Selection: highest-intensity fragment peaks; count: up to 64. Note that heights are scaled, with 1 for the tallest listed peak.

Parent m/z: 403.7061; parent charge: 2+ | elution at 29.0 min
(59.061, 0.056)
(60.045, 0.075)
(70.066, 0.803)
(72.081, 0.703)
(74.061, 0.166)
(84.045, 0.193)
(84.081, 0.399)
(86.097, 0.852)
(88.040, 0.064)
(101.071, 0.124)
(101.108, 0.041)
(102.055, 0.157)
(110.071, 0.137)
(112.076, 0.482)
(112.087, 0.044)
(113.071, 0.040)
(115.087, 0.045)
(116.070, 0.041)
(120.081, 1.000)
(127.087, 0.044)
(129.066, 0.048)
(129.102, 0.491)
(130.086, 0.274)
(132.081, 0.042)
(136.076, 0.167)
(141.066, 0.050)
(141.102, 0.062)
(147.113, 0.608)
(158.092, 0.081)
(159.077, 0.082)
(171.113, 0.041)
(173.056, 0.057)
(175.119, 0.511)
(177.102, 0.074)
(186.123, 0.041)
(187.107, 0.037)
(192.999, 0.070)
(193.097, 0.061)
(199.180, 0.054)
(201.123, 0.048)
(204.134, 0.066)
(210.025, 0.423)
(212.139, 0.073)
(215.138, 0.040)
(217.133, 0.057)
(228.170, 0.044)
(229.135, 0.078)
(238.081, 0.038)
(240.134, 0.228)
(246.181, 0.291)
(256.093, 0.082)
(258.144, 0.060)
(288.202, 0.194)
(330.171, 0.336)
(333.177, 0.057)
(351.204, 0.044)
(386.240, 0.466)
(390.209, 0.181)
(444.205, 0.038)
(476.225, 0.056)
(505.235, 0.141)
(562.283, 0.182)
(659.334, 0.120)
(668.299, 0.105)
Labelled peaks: y1 (147.113), y3 (333.177), y5 (562.283), y6 (659.334), y6++ (330.171), y1-H2O (129.102), y1-NH3 (130.086), y2-H2O (258.144), y4-NH3 (444.205), a2 (217.133), immonium P (70.066), immonium T (74.061), immonium E-H2O (84.045), immonium K-NH3 (84.081), immonium Q (101.071), immonium K (101.108), immonium E (102.055), immonium F (120.081)
ID: FPTQGEK, probability 0.90
Modified residues: none
Formula: C36H55N9O12
Precursor error: +0.8 ppm
Bond coverage: 4 of 6
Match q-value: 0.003
From protein: Phosphatidylinositol 4-kinase alpha (Pi4ka, E9Q3L2)
Protein positions: 1395-1401
Observed mass: 805.398 Da
Stretches of unproven order: T3-Q4, G5-E6

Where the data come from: The biological material was derived from Mus musculus. Sample details: genotype: wild type. Digestion protease: trypsin. Acquisition details: instrument Q Exactive Plus, fragmentation HCD.